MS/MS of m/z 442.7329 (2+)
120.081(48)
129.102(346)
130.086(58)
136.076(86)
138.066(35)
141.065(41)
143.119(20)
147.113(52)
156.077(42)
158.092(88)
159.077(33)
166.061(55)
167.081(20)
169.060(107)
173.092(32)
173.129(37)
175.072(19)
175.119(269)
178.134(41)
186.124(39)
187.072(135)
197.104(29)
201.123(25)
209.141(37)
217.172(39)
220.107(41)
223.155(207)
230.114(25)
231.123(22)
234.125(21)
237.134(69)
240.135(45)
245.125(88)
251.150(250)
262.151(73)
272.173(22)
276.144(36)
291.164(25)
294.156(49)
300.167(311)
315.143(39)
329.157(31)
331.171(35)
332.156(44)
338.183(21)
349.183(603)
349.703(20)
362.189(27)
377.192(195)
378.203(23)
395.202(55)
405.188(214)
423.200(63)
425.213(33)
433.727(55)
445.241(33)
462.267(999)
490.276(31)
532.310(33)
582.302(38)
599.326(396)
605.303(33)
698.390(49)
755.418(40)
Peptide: EGVHLSSR (prob. 99%)
Chemical formula: C36H61N13O13
Matched intensity: 74%
Neutral mass: 883.451 Da
Order taken from the database: none
Peaks accounted for: 462.267 y4, 349.183 y3, 599.326 y5, 300.167 y5++, 175.119 y1, 251.150 internal HL, 405.188 b4-H2O, 223.155 internal HL-CO, 187.072 b2, 169.060 b2-H2O, 158.092 y1-NH3, 245.125 y2-NH3, 262.151 y2, 237.134 internal VH, 423.200 b4, 433.727 prec-H2O++, 395.202 a4, 698.390 y6, 294.156 internal GVH, 332.156 y3-NH3, 755.418 y7, 582.302 y5-NH3, 209.141 internal VH-CO, 173.129 internal LS-CO, 331.171 y3-H2O, 445.241 y4-NH3, 159.077 a2, 425.213 internal HLSS, 605.303 b6-H2O, 201.123 internal LS, 291.164 y5-H2O++, 338.183 internal HLS, 349.703 y6++, 175.072 internal SS

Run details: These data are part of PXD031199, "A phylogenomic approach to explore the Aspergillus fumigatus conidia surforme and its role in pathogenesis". The sample: material: conidial surface peptides (trypsin shaving); medium: potato dextrose agar. The protease here was trypsin. Instrument = Q Exactive HF.